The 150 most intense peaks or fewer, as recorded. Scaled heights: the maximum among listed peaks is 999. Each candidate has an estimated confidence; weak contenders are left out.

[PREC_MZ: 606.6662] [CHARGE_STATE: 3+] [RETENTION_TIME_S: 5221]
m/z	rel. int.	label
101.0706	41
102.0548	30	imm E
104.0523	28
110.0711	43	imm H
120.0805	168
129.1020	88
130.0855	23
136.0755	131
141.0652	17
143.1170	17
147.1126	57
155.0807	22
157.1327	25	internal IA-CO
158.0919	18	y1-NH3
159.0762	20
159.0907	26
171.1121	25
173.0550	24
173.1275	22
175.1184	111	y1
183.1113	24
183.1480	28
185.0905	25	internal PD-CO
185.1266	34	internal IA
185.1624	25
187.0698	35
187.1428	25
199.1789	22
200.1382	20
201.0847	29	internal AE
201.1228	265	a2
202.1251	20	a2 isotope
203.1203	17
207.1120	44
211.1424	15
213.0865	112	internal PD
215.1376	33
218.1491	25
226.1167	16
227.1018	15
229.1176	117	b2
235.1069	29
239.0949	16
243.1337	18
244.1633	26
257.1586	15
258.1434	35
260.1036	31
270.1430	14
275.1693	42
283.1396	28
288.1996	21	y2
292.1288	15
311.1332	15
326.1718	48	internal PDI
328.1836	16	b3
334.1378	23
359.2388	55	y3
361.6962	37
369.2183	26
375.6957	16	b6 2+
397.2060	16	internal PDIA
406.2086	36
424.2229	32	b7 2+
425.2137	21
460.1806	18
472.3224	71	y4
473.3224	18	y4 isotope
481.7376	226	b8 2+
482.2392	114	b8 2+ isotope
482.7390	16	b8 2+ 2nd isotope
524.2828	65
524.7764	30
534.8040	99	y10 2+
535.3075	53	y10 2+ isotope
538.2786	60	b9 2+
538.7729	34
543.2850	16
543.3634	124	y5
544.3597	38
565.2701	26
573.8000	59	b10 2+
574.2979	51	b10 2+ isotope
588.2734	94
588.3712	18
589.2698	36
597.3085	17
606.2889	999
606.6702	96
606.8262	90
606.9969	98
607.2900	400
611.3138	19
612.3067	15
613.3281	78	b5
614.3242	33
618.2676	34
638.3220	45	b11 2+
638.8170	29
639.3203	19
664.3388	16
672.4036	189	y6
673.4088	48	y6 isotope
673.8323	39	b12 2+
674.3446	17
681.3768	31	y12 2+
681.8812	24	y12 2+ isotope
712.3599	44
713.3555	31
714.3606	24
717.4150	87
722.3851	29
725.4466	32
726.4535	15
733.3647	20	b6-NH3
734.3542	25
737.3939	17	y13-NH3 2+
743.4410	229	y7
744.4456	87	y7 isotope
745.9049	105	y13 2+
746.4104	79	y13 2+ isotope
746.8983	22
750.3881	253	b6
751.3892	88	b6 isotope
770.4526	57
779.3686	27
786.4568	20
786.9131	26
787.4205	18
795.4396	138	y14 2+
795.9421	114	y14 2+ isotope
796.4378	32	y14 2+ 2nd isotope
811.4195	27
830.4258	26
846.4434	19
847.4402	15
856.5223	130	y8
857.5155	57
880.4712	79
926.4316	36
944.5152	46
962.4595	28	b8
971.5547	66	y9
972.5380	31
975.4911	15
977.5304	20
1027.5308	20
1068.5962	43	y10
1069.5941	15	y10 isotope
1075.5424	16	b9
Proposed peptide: DLVERHPDIAEALAIR, 0.99
Mods: none; Calculated mass: 1816.9795 Da; Neutral mass: 1816.977 Da
Another precursor seems to contribute: ADFYETLGVAK, charge 2, m/z 607.31; its peaks: 147.1126 y1, 187.0698 b2, 218.1491 y2, 334.1378 b3, 588.3712 y6, 717.4150 y7, 880.4712 y8

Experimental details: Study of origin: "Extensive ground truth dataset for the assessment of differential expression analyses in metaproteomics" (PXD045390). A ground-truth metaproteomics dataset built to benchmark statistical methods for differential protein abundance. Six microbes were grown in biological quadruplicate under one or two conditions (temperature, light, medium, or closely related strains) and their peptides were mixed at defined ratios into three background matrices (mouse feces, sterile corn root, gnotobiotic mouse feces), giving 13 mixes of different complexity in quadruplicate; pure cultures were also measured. Proteins were proteolysed with trypsin. The measurements used Orbitrap Exploris 480 as the mass spectrometer and HCD for fragmentation.